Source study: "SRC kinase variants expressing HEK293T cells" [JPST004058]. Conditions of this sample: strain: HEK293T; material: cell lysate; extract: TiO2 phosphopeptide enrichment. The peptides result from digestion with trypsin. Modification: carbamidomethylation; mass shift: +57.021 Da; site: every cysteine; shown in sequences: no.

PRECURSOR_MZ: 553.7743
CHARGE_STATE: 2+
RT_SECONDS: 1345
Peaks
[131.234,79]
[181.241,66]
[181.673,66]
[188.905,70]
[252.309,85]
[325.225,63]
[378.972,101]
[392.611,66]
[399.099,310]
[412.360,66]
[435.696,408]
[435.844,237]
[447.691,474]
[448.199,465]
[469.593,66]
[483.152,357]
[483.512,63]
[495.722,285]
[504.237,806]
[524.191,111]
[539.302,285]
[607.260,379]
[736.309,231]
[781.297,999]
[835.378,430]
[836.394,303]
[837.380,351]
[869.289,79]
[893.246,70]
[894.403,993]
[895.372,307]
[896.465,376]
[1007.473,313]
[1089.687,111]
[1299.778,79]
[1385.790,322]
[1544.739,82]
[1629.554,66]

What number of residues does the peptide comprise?
8 amino acid residues.

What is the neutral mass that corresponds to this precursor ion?
1105.534 Da. Working: subtract the proton mass 1.00728 from the m/z, then multiply by 2.

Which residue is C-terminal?
Arginine (R).

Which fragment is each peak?
y5 at 781.297 | y6 +L at 894.403 | y6^2 at 447.691 | y7 +L at 1007.473 | y7^2 at 504.237 | b6 at 835.378 | y7-17^2 at 495.722 | internal-LLY(ph)H at 607.260

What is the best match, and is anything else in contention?
1. VLLY(ph)HEPR: 95%

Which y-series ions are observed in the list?
y5, y6 and y7.

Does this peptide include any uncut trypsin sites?
Zero.

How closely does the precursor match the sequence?
The m/z calculates to 553.7733, so the error is +1.7 ppm.